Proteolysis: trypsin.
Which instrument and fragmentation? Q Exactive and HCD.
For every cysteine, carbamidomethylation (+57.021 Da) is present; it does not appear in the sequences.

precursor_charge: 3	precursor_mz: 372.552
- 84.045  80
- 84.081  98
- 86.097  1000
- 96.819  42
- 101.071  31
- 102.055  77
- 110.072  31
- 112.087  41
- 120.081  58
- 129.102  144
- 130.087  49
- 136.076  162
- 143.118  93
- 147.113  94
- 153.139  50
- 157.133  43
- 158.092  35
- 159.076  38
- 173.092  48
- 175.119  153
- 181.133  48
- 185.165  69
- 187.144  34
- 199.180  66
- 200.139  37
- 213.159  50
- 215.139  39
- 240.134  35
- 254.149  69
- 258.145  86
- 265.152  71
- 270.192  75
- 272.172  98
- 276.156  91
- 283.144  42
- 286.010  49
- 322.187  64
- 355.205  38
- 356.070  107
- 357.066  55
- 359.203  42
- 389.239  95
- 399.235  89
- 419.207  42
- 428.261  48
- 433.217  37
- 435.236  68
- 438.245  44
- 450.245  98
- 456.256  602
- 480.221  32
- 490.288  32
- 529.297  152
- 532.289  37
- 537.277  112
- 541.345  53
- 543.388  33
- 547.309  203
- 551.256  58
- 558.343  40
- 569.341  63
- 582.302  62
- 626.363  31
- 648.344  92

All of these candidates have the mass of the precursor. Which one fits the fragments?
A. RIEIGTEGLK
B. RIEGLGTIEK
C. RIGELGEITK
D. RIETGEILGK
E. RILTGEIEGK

RIEGLGTIEK, labeled B. Number of matched b and y ions: 5 for A, 10 for B, 7 for C, 3 for D and 3 for E.

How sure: 0.99
Peak annotations: 84.045 = immonium E-H2O, 84.081 = immonium K-NH3, 86.097 = immonium L/I, 102.055 = immonium E, 112.087 = immonium R-NH3, 129.102 = y1-H2O, 130.087 = y1-NH3, 147.113 = y1, 159.076 = int. GT, 187.144 = int. TI-CO, 215.139 = int. TI, 258.145 = y2-H2O, 265.152 = y5-H2O++, 270.192 = b2, 276.156 = y2, 322.187 = y6-NH3++, 355.205 = b7-H2O++, 389.239 = y3, 399.235 = b3, 428.261 = a4, 438.245 = b4-H2O, 456.256 = b4, 490.288 = y4, 529.297 = y5-H2O, 541.345 = a5, 547.309 = y5, 569.341 = b5, 626.363 = b6